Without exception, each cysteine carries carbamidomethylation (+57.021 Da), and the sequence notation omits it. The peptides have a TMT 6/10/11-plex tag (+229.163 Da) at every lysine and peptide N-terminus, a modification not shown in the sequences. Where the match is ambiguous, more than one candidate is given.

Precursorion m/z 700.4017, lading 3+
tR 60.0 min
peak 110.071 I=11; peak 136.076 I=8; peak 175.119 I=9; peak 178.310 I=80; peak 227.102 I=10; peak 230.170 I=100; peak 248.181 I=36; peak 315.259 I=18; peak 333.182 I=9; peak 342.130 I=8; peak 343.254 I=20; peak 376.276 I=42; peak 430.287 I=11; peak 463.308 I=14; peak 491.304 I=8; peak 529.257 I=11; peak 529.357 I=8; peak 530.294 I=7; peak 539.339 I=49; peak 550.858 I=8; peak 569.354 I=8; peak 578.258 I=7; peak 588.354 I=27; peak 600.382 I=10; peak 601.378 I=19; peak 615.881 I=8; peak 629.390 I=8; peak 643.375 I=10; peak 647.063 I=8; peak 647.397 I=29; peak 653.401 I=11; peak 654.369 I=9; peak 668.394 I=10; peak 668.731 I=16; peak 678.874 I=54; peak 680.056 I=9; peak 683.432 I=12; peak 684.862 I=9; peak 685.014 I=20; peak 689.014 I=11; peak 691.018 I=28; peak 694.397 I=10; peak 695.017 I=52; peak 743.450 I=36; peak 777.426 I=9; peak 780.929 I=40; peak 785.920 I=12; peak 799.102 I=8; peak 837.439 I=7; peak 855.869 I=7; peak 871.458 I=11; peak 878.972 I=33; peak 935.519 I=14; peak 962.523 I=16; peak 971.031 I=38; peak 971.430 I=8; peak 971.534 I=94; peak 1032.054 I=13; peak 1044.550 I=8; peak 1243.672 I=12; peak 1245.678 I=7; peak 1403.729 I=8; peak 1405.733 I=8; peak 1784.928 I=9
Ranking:
  ISVVDKESEDYK (almost certain, 99%)
Elemental formula: C85[13C]12H158N17[15N]3O30; Calculated monoisotopic mass: 2098.1766 Da; Intensity explained: 37%; Bond coverage: 8 of 11
Annotation:
  376.28 y1
  539.34 y2
  654.37 y3
  678.87 y7^2
  785.92 y9^2
  878.97 y11^2
  343.25 b1
  430.29 b2
  529.36 b3
  743.45 b5
  550.86 b6^2
  780.93 b10^2
  315.26 a1
  694.40 prec-H2O^3
  136.08 immonium Y
  230.17 intact tag

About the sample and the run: Sample origin: Arabidopsis thaliana. Sample details: strain: Col-4; material: seedlings; genotype: wild type; medium: half-strength Murashige and Skoog, 1% sucrose, agar; fraction: 5. Digest: trypsin. Mass spectrometer Orbitrap Fusion Lumos, fragmentation HCD.